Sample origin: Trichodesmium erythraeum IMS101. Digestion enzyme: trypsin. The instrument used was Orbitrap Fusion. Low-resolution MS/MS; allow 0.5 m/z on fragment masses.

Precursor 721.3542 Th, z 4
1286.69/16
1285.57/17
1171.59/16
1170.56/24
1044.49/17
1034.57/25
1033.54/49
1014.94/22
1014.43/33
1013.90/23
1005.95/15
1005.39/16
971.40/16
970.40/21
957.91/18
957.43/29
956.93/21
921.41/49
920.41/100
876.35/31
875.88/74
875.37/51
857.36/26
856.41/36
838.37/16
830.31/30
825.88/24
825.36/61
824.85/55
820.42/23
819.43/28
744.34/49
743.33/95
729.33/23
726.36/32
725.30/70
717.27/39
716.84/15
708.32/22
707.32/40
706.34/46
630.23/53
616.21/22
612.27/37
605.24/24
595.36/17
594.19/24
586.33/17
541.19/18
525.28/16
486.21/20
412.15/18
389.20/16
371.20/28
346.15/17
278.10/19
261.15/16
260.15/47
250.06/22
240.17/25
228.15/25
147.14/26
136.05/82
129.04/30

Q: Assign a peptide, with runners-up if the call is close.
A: EKGDEALLNYTSEFDHITLTSEELK, 0.99

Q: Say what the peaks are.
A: 129.04 y1-H2O | 136.05 imm(Y) | 147.14 y1 | 240.17 b2-H2O | 260.15 y2 | 371.20 y3-H2O | 389.20 y3 | 412.15 b4-H2O | 486.21 b9++ | 541.19 b5-H2O | 605.24 y5 | 612.27 b6-H2O | 630.23 b6 | 706.34 y6 | 743.33 b7 | 744.34 b7 M+1 | 819.43 y7 | 825.36 y14++ | 838.37 b8-H2O | 856.41 b8 | 875.37 y15++ | 920.41 y8 | 921.41 y8 M+1 | 957.43 y16++ | 970.40 b9 | 971.40 b9 M+1 | 1014.43 y17++ | 1033.54 y9 | 1034.57 y9 M+1 | 1170.56 y10 | 1171.59 y10 M+1 | 1285.57 y11 | 1286.69 y11 M+1

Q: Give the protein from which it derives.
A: Histidinol dehydrogenase (hisD, Q110G8), residues 43 to 67.